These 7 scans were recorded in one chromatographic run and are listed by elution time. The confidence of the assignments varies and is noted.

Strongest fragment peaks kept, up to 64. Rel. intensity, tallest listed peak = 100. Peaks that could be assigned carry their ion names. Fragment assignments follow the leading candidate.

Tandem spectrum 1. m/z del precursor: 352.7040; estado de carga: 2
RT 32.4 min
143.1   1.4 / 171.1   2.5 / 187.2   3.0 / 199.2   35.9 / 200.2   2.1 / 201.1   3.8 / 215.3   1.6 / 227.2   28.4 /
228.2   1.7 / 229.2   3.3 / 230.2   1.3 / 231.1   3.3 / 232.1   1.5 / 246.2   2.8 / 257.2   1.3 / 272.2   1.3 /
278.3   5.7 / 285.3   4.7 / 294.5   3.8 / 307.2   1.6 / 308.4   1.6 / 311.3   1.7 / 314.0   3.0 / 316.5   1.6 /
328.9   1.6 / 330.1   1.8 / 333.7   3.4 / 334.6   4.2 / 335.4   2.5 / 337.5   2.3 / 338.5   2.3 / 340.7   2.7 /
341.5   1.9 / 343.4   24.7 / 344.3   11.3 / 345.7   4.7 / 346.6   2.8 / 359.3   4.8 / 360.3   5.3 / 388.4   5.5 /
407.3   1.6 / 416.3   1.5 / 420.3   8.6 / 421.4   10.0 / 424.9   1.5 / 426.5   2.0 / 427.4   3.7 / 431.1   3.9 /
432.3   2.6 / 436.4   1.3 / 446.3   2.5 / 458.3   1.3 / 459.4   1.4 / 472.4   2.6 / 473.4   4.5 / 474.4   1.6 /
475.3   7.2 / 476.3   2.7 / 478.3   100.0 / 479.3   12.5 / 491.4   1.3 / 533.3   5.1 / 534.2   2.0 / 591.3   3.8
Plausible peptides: not identified

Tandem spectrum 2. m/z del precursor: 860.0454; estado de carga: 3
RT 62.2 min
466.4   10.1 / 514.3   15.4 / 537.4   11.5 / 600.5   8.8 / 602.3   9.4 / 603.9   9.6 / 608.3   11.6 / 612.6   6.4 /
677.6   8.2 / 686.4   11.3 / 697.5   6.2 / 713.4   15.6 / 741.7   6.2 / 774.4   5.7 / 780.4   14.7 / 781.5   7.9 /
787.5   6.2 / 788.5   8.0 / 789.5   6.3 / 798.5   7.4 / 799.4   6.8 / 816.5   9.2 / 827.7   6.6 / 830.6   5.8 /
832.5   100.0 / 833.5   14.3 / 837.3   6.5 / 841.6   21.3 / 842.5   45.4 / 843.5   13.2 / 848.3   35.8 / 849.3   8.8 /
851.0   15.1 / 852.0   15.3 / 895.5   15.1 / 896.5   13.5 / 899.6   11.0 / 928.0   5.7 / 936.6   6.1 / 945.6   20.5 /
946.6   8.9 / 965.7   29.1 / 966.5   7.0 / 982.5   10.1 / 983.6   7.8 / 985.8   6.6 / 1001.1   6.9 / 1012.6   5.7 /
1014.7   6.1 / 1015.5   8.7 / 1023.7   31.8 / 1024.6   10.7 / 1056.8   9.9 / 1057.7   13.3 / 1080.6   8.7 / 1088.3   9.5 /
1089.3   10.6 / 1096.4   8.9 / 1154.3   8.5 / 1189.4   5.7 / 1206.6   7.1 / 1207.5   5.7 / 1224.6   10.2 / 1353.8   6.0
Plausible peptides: no peptide assigned

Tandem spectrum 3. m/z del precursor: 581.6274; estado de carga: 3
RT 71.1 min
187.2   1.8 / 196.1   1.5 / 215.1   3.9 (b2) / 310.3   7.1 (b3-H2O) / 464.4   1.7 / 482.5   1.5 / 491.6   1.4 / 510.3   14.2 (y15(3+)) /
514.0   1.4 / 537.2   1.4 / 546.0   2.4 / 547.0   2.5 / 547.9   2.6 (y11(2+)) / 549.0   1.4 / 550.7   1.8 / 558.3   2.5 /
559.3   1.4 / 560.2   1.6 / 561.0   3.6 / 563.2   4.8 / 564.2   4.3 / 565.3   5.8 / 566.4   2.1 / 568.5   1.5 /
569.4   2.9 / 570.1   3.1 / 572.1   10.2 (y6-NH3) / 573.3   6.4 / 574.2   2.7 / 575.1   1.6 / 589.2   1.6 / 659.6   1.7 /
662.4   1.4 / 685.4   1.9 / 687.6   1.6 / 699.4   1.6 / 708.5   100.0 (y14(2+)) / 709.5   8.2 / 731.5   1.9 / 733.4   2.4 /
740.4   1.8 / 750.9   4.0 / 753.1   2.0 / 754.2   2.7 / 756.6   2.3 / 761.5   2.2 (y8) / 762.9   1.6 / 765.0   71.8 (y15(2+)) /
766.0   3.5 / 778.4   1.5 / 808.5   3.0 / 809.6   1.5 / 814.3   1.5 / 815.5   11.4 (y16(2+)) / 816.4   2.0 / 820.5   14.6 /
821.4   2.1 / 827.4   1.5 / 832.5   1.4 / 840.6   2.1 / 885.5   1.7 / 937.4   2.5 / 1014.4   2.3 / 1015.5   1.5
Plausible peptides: {"LTIPSHLGYGDQGAGEK": "95%"}

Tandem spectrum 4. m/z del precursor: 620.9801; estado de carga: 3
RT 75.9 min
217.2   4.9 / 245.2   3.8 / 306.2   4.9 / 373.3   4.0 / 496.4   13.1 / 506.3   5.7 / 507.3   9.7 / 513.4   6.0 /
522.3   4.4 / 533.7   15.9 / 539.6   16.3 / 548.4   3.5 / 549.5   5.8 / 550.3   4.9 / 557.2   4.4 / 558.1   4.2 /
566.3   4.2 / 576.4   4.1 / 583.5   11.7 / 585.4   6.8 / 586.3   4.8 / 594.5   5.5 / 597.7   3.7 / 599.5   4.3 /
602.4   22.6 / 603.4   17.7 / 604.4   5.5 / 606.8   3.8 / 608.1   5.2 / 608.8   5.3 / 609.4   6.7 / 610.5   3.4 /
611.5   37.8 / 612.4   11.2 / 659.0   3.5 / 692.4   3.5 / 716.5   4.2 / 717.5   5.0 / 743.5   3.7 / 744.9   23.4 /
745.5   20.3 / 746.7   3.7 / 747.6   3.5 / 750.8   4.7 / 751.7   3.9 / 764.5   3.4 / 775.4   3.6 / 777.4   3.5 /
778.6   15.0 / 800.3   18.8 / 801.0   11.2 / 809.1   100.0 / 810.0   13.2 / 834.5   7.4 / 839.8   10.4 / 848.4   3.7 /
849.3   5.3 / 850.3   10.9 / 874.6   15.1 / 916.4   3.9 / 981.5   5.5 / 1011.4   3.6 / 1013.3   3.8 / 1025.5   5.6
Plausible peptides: no reliable match

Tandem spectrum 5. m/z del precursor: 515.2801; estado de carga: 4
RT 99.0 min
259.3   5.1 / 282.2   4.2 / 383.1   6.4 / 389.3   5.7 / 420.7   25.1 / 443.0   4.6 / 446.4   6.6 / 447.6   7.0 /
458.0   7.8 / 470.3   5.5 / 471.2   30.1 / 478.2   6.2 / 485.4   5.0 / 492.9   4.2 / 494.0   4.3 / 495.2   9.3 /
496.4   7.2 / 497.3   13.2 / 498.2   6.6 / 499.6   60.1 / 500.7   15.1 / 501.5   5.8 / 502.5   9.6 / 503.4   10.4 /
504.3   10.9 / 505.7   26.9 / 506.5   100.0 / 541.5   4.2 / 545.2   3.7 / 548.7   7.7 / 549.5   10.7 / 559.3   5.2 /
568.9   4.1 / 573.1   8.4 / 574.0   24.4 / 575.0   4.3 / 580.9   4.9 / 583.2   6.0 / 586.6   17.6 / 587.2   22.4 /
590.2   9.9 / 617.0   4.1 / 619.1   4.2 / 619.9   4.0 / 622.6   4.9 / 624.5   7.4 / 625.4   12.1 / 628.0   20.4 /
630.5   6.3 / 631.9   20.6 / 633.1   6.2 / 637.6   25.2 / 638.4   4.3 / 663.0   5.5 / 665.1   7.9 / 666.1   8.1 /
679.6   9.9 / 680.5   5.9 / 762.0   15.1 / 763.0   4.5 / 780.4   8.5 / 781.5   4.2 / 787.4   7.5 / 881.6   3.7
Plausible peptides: not identified

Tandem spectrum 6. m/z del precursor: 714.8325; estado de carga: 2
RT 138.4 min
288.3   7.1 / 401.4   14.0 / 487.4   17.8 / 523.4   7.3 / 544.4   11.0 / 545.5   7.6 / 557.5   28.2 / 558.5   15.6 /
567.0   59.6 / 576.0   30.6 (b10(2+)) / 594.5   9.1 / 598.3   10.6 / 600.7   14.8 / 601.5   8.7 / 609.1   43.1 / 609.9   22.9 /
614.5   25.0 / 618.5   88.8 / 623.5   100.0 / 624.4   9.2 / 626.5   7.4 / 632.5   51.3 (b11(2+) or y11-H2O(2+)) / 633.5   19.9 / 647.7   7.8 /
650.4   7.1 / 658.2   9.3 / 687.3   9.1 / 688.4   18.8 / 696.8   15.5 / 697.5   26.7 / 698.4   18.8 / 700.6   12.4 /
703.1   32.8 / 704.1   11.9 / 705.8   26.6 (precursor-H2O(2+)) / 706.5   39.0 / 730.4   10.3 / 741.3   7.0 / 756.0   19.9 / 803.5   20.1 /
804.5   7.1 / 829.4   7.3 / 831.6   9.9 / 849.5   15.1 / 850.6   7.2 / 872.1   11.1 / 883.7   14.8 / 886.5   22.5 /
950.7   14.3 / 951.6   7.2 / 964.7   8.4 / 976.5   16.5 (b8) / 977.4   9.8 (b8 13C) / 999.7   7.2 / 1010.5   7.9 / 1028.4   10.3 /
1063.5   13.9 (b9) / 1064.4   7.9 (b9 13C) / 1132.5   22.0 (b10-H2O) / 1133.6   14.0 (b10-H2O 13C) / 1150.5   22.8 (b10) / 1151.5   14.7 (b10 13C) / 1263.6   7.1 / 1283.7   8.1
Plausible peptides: {"FGFLNHEMSSIF": "60%"}

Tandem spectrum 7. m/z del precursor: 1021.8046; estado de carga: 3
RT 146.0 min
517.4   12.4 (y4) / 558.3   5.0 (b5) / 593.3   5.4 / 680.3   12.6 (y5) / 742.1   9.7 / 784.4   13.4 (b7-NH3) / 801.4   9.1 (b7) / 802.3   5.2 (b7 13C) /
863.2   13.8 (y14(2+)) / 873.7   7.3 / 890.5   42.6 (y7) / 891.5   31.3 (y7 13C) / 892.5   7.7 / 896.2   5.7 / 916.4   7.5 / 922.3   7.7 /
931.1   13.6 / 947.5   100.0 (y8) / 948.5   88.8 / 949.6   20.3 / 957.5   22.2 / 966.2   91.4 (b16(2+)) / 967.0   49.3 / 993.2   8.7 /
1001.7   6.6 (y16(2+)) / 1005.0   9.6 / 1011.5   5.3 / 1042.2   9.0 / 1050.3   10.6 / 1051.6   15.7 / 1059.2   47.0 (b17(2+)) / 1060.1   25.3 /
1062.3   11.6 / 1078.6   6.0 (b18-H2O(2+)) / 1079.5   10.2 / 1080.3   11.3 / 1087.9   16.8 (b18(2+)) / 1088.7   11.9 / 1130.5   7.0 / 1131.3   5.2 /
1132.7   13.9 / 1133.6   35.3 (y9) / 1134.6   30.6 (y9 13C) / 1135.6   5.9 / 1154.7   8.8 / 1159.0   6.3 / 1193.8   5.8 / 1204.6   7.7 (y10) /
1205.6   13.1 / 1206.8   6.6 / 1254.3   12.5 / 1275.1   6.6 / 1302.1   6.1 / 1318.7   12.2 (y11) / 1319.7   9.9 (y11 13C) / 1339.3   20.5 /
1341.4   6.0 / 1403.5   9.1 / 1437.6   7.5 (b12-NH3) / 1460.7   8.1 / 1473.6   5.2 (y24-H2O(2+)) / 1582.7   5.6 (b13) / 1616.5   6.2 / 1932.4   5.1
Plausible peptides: {"VSEIENEFNNYDQYNAWGPIYQEIK": "99%"}

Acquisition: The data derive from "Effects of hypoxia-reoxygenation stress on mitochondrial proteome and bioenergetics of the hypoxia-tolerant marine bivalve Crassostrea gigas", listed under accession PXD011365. The material is from Magallana gigas. The sample: material: gill mitochondria; extract: phosphoprotein-enriched mitochondrial proteins. The proteins had been digested by trypsin. MS2 fragmentation method: CID. Fragment tolerance: 0.5 m/z.